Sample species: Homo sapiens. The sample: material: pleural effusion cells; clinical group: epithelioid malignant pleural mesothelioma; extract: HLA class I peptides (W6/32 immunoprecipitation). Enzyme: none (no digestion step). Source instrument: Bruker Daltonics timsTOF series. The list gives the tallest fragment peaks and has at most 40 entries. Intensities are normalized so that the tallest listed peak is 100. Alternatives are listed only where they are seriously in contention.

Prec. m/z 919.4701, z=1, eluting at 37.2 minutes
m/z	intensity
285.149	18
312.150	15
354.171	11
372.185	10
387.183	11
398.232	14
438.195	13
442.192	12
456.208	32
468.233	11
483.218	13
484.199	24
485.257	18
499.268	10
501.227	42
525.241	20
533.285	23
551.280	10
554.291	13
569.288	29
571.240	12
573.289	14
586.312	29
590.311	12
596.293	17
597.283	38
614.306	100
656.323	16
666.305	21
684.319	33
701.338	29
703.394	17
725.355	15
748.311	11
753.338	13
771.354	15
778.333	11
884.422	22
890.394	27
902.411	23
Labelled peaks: y5 (533.285) | y6 +G (590.311) | y7 +I (703.394) | b4 (387.183) | b5 +N (501.227) | b6 +L (614.306) | b7 +S (701.338) | y6-NH3 (573.289) | b5-H2O (483.218) | b5-NH3 (484.199) | b6-H2O (596.293) | b6-NH3 (597.283) | b7-NH3 (684.319) | b8-NH3 (771.354) | a6 (586.312) | int. IGN (285.149) | int. GNLS (372.185) | int. IGNL (398.232)
Interpretation: DTIGNLSSL
Reliability: 95%
Modifications: none
Molecular formula: C38H66N10O16
Intensity explained: 56%
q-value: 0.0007
Taxon: Homo sapiens